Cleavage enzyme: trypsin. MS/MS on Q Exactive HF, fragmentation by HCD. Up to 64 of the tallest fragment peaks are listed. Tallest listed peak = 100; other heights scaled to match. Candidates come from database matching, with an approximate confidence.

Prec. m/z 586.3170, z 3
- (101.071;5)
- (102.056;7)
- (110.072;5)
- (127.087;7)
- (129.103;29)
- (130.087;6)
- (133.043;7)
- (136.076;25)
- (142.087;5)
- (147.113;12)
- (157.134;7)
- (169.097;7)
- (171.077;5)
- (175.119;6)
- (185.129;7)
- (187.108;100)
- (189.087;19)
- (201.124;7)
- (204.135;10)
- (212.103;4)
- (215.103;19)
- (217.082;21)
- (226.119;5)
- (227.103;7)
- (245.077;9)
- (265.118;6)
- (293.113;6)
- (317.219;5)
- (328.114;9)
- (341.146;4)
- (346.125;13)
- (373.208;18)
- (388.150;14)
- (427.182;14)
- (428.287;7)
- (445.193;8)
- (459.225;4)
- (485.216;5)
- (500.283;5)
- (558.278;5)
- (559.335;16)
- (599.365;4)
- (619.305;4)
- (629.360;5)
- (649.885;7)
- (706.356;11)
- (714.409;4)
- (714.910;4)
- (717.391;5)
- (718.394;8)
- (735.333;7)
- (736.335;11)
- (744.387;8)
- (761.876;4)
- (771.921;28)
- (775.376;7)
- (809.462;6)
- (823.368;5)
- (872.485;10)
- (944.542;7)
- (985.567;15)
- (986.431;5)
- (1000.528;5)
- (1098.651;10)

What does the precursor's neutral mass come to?
Applying (m/z − 1.00728) × 3 yields 1755.929 Da.

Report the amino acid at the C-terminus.
That is lysine (K).

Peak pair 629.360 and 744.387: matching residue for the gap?
The gap comes to 115.027. The residue that fits is aspartate (D), residue mass 115.027.

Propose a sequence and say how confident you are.
DVDETVIIKDQKPEK (confidence 99%)

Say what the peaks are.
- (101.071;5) [imm. Q]
- (102.056;7) [imm. E]
- (110.072;5) [?]
- (127.087;7) [?]
- (129.103;29) [y1-H2O]
- (130.087;6) [y1-NH3]
- (133.043;7) [?]
- (136.076;25) [?]
- (142.087;5) [?]
- (147.113;12) [y1]
- (157.134;7) [?]
- (169.097;7) [?]
- (171.077;5) [?]
- (175.119;6) [?]
- (185.129;7) [?]
- (187.108;100) [y3++]
- (189.087;19) [?]
- (201.124;7) [?]
- (204.135;10) [?]
- (212.103;4) [?]
- (215.103;19) [b2]
- (217.082;21) [?]
- (226.119;5) [?]
- (227.103;7) [?]
- (245.077;9) [?]
- (265.118;6) [?]
- (293.113;6) [?]
- (317.219;5) [?]
- (328.114;9) [int. DET-H2O]
- (341.146;4) [?]
- (346.125;13) [int. DET]
- (373.208;18) [y3]
- (388.150;14) [?]
- (427.182;14) [?]
- (428.287;7) [?]
- (445.193;8) [int. VDET]
- (459.225;4) [?]
- (485.216;5) [?]
- (500.283;5) [int. KDQK]
- (558.278;5) [?]
- (559.335;16) [?]
- (599.365;4) [y10++]
- (619.305;4) [?]
- (629.360;5) [y5]
- (649.885;7) [y11++]
- (706.356;11) [?]
- (714.409;4) [y12++]
- (714.910;4) [y12++ iso1]
- (717.391;5) [?]
- (718.394;8) [?]
- (735.333;7) [?]
- (736.335;11) [?]
- (744.387;8) [y6]
- (761.876;4) [?]
- (771.921;28) [y13++]
- (775.376;7) [?]
- (809.462;6) [?]
- (823.368;5) [?]
- (872.485;10) [y7]
- (944.542;7) [?]
- (985.567;15) [y8]
- (986.431;5) [?]
- (1000.528;5) [?]
- (1098.651;10) [y9]

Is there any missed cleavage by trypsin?
The number of missed sites is 1: after K9.

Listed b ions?
b2.

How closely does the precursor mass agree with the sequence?
Theoretical m/z = 586.3158, thus error = +2.1 ppm.

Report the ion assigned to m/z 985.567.
That's y8 at m/z 985.567, in other words the last 8 residues (IKDQKPEK), charge 1+.